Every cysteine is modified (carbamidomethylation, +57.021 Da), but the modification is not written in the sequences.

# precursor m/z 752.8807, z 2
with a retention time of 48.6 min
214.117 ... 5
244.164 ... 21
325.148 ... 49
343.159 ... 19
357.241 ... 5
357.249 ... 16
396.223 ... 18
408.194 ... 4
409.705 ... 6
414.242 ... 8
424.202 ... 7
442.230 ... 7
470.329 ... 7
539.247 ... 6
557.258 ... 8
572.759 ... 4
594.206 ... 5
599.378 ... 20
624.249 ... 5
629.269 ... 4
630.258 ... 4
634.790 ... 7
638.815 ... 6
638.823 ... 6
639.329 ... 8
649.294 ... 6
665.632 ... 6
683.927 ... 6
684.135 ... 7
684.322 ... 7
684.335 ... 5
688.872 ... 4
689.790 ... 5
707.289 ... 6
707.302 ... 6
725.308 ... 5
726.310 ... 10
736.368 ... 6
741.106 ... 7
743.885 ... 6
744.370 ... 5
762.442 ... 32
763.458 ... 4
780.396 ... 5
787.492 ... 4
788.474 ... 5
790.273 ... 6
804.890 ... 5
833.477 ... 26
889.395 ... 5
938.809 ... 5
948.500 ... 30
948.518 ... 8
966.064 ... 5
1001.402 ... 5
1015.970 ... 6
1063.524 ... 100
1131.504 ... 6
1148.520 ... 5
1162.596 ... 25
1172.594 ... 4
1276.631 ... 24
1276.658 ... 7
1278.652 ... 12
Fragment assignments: 244.16 (y2) | 357.25 (y3) | 470.33 (y4) | 599.38 (y5) | 762.44 (y6) | 833.48 (y7) | 948.50 (y8) | 1063.52 (y9) | 1162.60 (y10) | 1276.63 (y11) | 638.82 (y11²⁺) | 343.16 (b3) | 442.23 (b4) | 557.26 (b5) | 1148.52 (b10) | 325.15 (b3-H2O) | 539.25 (b5-H2O) | 725.31 (b7-H2O) | 1131.50 (b10-NH3) | 743.89 (precursor-H2O²⁺) | 744.37 (precursor-NH3²⁺) | 214.12 (internal VN) | 639.33 (y11²⁺ M+1)
Top hit: EVNVDDAYEILPK
Estimated confidence: secure
PTMs: none
Error: +0.8 ppm
Explained intensity: 64%
Bond coverage: 10 of 12
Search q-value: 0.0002
Protein: Crotonobetainyl-CoA reductase (NEF87_001191, A0ABY6HN16)

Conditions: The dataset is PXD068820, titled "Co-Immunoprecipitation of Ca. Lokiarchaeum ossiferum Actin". Species of origin: Candidatus Lokiarchaeum ossiferum. Sample details: material: formaldehyde-crosslinked cell lysate; treatment: anti-Lokiactin antibody pull-down; extract: immunoprecipitation, on-bead digest. Digestion: trypsin. Instrument: timsTOF HT.